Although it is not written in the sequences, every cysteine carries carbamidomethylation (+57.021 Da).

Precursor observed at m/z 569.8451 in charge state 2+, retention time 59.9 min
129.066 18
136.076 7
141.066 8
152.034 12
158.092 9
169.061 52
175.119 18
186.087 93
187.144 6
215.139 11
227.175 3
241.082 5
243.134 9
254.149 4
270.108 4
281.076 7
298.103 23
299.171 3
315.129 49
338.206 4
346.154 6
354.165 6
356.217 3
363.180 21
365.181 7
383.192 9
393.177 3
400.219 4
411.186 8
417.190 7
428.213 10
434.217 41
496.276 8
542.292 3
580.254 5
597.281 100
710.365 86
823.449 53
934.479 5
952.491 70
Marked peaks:
b_2: 215.14
y_5-17: 428.21
a_2: 187.14
y_6: 542.29
Ranked matches:
1. TIILVGPPGSGK (confidence 60%)
Measured neutral mass: 1137.676 Da
Apparently also in the isolation window: GQELLYAGMR (2+), giving y_1 175.12, b_2 186.09, b_3 315.13, y_3 363.18, y_4 434.22, y_5 597.28, y_6 710.37, y_7 823.45, y_8 952.49

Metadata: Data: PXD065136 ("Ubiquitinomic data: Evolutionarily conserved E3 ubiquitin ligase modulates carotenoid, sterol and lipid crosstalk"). Sample organism: Phaffia rhodozyma. The sample: strain: CBS 6938; material: cells; time: 12 h culture; extract: K-ε-GG ubiquitin remnant peptide enrichment. The sample was digested using trypsin. Instrument used: Q Exactive HF-X. Fragmentation used: HCD.